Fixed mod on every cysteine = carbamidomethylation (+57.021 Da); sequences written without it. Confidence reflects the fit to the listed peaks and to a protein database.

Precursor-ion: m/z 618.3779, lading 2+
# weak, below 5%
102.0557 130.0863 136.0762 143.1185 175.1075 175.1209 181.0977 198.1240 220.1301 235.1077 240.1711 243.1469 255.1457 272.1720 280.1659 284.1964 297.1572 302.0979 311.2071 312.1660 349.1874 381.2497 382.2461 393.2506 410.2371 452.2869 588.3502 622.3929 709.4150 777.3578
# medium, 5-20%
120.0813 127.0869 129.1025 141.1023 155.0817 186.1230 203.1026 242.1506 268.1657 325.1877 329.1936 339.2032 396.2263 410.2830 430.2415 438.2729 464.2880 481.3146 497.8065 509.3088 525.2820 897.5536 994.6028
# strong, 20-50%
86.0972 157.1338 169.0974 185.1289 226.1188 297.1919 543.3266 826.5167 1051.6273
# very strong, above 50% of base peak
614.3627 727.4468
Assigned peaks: 175.12 y_1 +R | 272.17 y_2 +P | 329.19 y_3 +G | 430.24 y_4 +T | 543.33 y_5 +I | 614.36 y_6 +A | 727.45 y_7 +L | 826.52 y_8 +V | 897.55 y_9 +A | 994.60 y_10 +P | 497.81 y_10++ | 1051.63 y_11 +G | 185.13 b_2 +AL | 242.15 b_3 +G | 339.20 b_4 +P | 410.24 b_5 +A | 509.31 b_6 +V | 622.39 b_7 +L | 255.15 y_2-NH3 | 312.17 y_3-NH3 | 157.13 a_2 | 311.21 a_4 | 382.25 a_5 | 481.31 a_6 | 127.09 int(GP-CO) | 141.10 int(PA-CO) | 155.08 int(GP) | 169.10 int(PA) | 226.12 int(GPA) | 268.17 int(LGP) | 284.20 int(AVL) | 325.19 int(GPAV) | 381.25 int(PAVL) | 452.29 int(PAVLA) | 86.10 immonium L/I
Possible peptides:
  ALGPAVLAITGPR (0.99)
Elemental formula: C56H98N16O15 | Monoisotopic mass: 1234.7398 Da | Share of listed intensity explained: 81% | Bond coverage: 11 of 12 | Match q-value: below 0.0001 | Protein: GTP cyclohydrolase-2 (ribA, A1B4M1) | Location: 47-59

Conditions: The sample was taken from Paracoccus denitrificans PD1222. Sample conditions: strain: PD1222; material: cells; time: mid-exponential phase; extract: SDS lysate, tryptic peptides (SP3). Digested with trypsin. Recorded on Q Exactive.